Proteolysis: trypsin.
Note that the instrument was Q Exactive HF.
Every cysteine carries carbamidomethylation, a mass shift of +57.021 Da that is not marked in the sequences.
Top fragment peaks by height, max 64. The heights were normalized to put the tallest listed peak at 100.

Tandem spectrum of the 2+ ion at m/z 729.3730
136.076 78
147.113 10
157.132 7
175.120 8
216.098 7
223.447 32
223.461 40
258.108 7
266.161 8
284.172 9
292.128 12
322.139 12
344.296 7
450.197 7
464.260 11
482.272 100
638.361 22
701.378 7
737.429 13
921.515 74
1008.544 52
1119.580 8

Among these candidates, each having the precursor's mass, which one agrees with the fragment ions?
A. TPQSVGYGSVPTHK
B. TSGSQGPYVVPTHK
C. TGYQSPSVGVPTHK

Selected: C, TGYQSPSVGVPTHK. b and y ions matched: 3 for A, 3 for B and 9 for C.

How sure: 0.99
Peak identities: immonium Y = 136.076, y1+ = 147.113, int. QS = 216.098, y2-H2O+ = 266.161, y2+ = 284.172, int. YQ = 292.128, b3+ = 322.139, b4+ = 450.197, y4-H2O+ = 464.260, y4+ = 482.272, y6+ = 638.361, y7+ = 737.429, y9+ = 921.515, y10+ = 1008.544, y11-NH3+ = 1119.580